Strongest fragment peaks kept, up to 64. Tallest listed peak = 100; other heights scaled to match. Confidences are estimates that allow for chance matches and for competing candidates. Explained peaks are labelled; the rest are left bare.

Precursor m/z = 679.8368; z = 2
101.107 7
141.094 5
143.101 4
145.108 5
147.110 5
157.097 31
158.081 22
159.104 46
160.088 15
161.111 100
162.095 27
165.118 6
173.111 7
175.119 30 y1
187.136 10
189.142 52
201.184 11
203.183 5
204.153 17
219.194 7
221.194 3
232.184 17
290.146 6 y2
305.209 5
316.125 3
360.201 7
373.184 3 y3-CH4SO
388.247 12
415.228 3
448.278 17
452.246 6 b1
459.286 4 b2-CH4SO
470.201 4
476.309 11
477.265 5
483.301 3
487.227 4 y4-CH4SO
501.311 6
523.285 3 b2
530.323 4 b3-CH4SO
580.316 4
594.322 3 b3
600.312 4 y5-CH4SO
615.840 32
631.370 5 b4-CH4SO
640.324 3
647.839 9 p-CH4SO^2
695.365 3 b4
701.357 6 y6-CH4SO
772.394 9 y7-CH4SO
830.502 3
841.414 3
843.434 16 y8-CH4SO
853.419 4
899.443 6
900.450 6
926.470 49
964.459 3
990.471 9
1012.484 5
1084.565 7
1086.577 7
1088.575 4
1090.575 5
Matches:
#1 [iTRAQ8plex]-M[Oxidation]AATINM[Oxidation]DR (probable, 90%)
PTMs: an iTRAQ 8-plex tag on the N-terminus, oxidation on M1 and oxidation on M7; Chemical formula: C47[13C]7H95N16[15N]O19S2; Calculated mass: 1357.6637 Da; Precursor mass error: -3.4 ppm; Source protein: DUF4168 domain-containing protein (PHATRDRAFT_43124, B7FQQ3); Protein's organism: Phaeodactylum tricornutum; Precursor neutral mass: 1357.659 Da

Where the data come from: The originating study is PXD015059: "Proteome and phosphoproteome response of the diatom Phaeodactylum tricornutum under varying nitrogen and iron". Source species: Phaeodactylum tricornutum. Sample details: material: cells. The digest was prepared with trypsin. MS instrument: LTQ Orbitrap Velos.